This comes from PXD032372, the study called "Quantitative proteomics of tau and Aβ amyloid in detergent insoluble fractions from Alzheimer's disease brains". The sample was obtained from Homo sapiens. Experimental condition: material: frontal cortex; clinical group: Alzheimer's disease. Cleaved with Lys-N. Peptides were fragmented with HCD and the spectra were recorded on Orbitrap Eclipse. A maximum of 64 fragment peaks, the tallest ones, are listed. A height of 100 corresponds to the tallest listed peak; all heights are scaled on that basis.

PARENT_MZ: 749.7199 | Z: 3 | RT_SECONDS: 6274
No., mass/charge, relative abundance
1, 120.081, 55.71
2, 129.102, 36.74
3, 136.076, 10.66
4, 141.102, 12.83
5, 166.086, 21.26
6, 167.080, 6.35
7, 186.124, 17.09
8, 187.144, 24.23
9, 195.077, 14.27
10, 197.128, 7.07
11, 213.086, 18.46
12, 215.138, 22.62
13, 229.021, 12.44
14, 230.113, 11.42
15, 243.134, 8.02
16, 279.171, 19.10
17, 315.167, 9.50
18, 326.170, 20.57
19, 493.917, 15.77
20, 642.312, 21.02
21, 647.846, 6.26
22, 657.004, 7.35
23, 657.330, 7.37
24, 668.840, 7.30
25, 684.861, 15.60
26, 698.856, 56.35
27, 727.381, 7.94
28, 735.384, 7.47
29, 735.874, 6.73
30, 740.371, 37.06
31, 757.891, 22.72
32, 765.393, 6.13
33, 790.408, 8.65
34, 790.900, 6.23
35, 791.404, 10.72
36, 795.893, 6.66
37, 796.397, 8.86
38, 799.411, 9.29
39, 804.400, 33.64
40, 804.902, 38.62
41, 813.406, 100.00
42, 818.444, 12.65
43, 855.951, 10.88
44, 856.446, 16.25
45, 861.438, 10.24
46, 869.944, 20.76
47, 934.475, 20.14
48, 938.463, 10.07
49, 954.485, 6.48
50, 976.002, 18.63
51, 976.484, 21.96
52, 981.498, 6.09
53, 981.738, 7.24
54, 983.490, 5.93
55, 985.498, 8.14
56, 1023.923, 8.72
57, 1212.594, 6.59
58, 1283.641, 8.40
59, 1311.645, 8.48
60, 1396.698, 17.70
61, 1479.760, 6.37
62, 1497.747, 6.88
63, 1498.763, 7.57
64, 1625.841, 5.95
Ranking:
#1 [Carbamidomethyl]-KEVFTRFC[Carbamidomethyl]TGLTQIETLF: unlikely, 35%
#2 KE[Carbamidomethyl]VFTRFC[Carbamidomethyl]TGLTQIETLF: unlikely, 30%
#3 K[Carbamidomethyl]EVFTRFC[Carbamidomethyl]TGLTQIETLF: unlikely, 20%
The fragments leave the site open.
Observed mass: 2246.138 Da
Fragment assignments (best match): 120.081 -> F immonium; 166.086 -> y(1); 186.124 -> b(1); 187.144 -> LT-CO internal; 197.128 -> LT-H2O internal; 215.138 -> LT internal; 230.113 -> TQ internal; 243.134 -> IE internal; 279.171 -> y(2); 315.167 -> b(2); 642.312 -> b(10)++; 698.856 -> b(11)++; 740.371 -> b(12)-H2O++; 804.400 -> b(13)-H2O++; 804.902 -> b(13)-NH3++; 813.406 -> b(13)++; 818.444 -> b(6); 861.438 -> b(14)-NH3++; 869.944 -> b(14)++; 934.475 -> b(15)++; 976.002 -> b(16)-H2O++; 976.484 -> b(16)-NH3++; 1396.698 -> b(11); 1479.760 -> b(12)-H2O; 1497.747 -> b(12)